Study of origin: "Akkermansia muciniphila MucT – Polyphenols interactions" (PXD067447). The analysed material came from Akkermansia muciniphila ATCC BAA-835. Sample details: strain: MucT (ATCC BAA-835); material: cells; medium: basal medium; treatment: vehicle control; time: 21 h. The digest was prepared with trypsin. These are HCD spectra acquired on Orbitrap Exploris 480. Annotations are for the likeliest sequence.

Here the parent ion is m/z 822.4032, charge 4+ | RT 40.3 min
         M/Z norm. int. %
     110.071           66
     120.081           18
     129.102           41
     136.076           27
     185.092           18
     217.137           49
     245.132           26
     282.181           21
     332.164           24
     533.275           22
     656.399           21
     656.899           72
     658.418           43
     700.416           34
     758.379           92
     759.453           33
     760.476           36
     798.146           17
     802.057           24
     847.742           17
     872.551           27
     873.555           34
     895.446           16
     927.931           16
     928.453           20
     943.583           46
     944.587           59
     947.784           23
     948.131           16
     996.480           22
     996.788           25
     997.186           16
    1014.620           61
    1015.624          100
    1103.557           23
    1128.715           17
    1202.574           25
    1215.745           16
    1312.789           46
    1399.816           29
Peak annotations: 110.07 [Imm-H], 120.08 [Imm-F], 136.08 [Imm-Y], 282.18 [b3-H2O], 533.28 [y10^2+], 758.38 [y7], 802.06 [y21^3+], 847.74 [y22^3+], 895.45 [y8], 927.93 [y16^2+], 996.48 [y17^2+], 1202.57 [y21^2+]
Peptide call: VSLFDALHPLSDHPEWYVDGLHPTEQGAR
Confidence: fairly confident, 90%
Modified residues: none
Molecular formula: C149H216N40O45
Precursor error: -0.2 ppm
Bonds covered: 7 of 28
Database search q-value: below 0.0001
Source protein: Lipolytic protein G-D-S-L family (Amuc_0455, B2UNI1)
Protein positions: 194-222
Neutral mass: 3285.584 Da
Order not fixed by the main ion series: V1-L7, P9-D12, P14-D19, G20-L21, P23-R29